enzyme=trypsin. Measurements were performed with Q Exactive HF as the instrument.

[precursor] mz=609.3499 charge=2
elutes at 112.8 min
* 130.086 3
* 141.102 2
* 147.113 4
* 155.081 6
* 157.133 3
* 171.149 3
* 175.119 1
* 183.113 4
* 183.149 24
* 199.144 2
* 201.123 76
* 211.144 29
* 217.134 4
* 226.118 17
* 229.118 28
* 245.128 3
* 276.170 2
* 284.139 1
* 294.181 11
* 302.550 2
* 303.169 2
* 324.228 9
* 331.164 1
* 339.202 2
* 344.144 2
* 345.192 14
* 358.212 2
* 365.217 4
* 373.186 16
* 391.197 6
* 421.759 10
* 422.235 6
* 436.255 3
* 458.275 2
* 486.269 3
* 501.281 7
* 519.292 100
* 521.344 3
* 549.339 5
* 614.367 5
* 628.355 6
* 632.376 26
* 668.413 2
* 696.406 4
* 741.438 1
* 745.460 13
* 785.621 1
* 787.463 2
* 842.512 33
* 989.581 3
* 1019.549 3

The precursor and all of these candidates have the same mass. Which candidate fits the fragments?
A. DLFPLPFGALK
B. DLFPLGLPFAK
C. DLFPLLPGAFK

Answer: C
How many b and y ions match? 7 for A, 8 for B and 11 for C.

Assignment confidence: 99%
Annotation:
130.086	y1-NH3
147.113	y1
155.081	int PG
183.149	int PL-CO
201.123	a2
211.144	int PL
217.134	int FP-CO
226.118	int PGA
229.118	b2
245.128	int FP
276.170	y2-H2O
294.181	y2
324.228	int PLL
339.202	int LPGA
358.212	int LFP
365.217	y3
373.186	int PGAF
421.759	y8^2
422.235	y4
519.292	y5
549.339	int PLLPGA
632.376	y6
745.460	y7
842.512	y8
989.581	y9